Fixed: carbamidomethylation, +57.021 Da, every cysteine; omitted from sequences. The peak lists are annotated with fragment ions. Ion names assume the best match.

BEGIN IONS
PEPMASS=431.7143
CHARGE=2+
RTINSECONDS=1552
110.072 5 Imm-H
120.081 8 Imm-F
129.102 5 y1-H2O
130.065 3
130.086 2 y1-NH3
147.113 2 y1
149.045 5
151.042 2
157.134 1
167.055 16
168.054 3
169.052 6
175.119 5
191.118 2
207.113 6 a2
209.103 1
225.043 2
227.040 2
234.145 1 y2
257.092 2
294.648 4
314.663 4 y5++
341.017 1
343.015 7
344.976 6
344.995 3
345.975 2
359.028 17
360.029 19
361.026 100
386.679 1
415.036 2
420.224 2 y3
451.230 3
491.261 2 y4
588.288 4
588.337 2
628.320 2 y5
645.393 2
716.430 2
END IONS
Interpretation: SFHAWSK, good, 90%
Calculated monoisotopic mass: 861.4133 Da
Matched intensity: 15%
Backbone bonds with an ion: 5 of 6
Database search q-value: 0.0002
From protein: Asteroid (A0A0F7SI22)
Species: Phaffia rhodozyma
Precursor neutral mass: 861.414 Da
Stretches of unproven order: S1-F2

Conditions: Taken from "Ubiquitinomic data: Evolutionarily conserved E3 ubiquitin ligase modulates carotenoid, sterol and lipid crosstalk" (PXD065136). In terms of species, the sample is from Phaffia rhodozyma. Sample conditions: strain: CBS 6938; genotype: wild type; material: cells; time: 12 h culture; extract: K-ε-GG ubiquitin remnant peptide enrichment. Protease: trypsin. The peptide ions were fragmented by HCD; the mass spectrometer was Q Exactive HF-X.